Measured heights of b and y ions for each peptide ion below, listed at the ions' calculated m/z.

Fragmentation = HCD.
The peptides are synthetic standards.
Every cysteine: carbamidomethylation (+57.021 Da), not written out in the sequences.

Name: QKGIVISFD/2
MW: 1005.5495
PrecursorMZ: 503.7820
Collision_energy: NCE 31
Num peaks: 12
134.045 24 y1
257.161 3 b2
263.671 2 b5++
281.113 100 y2
314.182 6 b3
320.213 3 b6++
368.145 18 y3
427.266 8 b4
481.229 3 y4
526.335 18 b5
639.419 18 b6
726.451 27 b7

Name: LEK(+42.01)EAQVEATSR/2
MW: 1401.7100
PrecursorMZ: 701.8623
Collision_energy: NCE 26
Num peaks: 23
175.119 3 y1
243.134 19 b2
262.151 9 y2
363.199 15 y3
371.193 7 b6++
413.239 48 b3
434.236 23 y4
542.282 24 b4
563.278 47 y5
580.799 100 y10++
613.319 13 b5
645.320 12 y11++
662.347 44 y6
741.378 12 b6
790.405 48 y7
840.446 12 b7
861.442 82 y8
969.489 4 b8
990.485 74 y9
1040.526 4 b9
1141.573 2 b10
1160.591 36 y10
1289.633 2 y11

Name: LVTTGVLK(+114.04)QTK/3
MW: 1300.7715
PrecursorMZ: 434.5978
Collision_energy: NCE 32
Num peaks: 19
147.113 17 y1
213.160 38 b2
248.160 23 y2
309.682 2 y4++
314.207 4 b3
366.224 16 y5++
376.219 29 y3
415.758 7 y6++
444.269 10 y7++
472.277 15 b5
494.793 12 y8++
545.317 5 y9++
571.345 3 b6
618.357 89 y4
731.441 100 y5
830.509 29 y6
887.531 93 y7
988.579 21 y8
1089.626 3 y9

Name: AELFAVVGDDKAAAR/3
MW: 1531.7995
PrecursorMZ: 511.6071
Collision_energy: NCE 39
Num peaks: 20
175.119 27 y1
201.087 100 b2
246.156 5 y2
258.666 4 y5++
314.171 12 b3
317.193 12 y3
373.693 5 y7++
388.230 27 y4
402.204 32 y8++
461.239 1 b4
501.272 10 y10++
516.325 34 y5
536.791 7 y11++
610.325 2 y12++
631.345 20 b6
746.379 9 y7
803.401 54 y8
902.469 38 y9
1001.537 10 y10
1072.575 8 y11

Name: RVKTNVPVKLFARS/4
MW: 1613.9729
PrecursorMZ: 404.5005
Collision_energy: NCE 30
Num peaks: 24
240.632 4 y4++
243.163 7 b4++
256.177 7 b2
297.174 5 y5++
306.524 8 y8+++
333.188 32 y3
349.719 12 b6++
361.221 11 y6++
379.249 11 b10+++
398.245 34 b7++
447.780 15 b8++
459.282 37 y8++
480.257 100 y4
485.319 4 b4
511.827 10 b9++
565.838 3 y10++
593.341 50 y5
599.362 10 b5
680.409 5 y12++
698.431 15 b6
721.436 23 y6
820.504 5 y7
894.552 10 b8
917.557 5 y8